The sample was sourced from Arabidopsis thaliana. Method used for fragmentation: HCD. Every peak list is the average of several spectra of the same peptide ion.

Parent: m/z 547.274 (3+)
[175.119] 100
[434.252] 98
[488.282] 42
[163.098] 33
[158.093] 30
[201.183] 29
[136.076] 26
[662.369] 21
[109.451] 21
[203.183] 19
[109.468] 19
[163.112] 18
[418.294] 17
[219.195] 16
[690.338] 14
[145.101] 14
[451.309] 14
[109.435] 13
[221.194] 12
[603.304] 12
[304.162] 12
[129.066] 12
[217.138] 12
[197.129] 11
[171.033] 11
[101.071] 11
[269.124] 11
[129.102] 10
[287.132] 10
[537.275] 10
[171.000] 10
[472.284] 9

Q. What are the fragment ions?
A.
| m/z | ion |
|---|---|
| 175.119 | y1 +R |
| 304.162 | y2 +E |
| 488.282 | y4 +AI |
| 603.304 | y5 +D |
| 690.338 | y6 +S |
| 434.252 | b1 +[iTRAQ8plex]-E |
| 662.369 | b3 +LD |
| 158.093 | y1-NH3 |
| 287.132 | y2-NH3 |

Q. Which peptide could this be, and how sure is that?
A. [iTRAQ8plex]-ELDSSNSDAIER [99%]

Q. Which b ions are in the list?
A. b1 and b3.